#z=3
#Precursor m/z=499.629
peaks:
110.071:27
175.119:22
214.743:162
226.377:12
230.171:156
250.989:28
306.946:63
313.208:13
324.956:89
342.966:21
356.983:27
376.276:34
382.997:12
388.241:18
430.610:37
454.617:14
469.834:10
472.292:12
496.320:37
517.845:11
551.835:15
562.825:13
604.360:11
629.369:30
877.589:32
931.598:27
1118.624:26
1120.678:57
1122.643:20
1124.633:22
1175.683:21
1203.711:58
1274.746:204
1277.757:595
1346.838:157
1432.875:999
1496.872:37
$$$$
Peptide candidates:
1. (+229.16)-M(+15.99)ENGK(+229.16)SK(+229.16) [0.90]
Modifications: a TMT 6/10/11-plex tag on the N-terminus, oxidation on M1, a TMT 6/10/11-plex tag on K5 and a TMT 6/10/11-plex tag on K7
Molecular formula: C55[13C]12H116N13[15N]3O19S
Matched intensity: 12%
Bonds covered: 4 of 6
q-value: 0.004
Neutral mass: 1495.865 Da
Labelled peaks: 376.28 [y(1)] | 877.59 [y(4)] | 496.32 [y(5)^2] | 1120.68 [y(6)] | 551.84 [y(6)-H2O^2] | 1496.87 [precursor] | 230.17 [cleaved tag]

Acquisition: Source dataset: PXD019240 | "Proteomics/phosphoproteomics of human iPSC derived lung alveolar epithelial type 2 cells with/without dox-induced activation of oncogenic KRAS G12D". This sample is of Homo sapiens origin. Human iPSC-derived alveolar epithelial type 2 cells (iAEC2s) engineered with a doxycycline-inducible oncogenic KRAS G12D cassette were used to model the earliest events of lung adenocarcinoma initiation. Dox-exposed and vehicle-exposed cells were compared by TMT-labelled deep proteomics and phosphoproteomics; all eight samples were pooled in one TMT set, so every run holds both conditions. Experimental condition: strain: iPSC line with NKX2-1 GFP and SFTPC tdTomato reporters; material: iPSC-derived alveolar epithelial type 2 cells; genotype: doxycycline-inducible KRAS G12D in AAVS1; extract: whole proteome; tmt mix: doxycycline vs vehicle. Cleavage enzyme: trypsin. The peptides were measured on Q Exactive HF-X. Charge deconvolution was applied to those fragments whose charge was readable.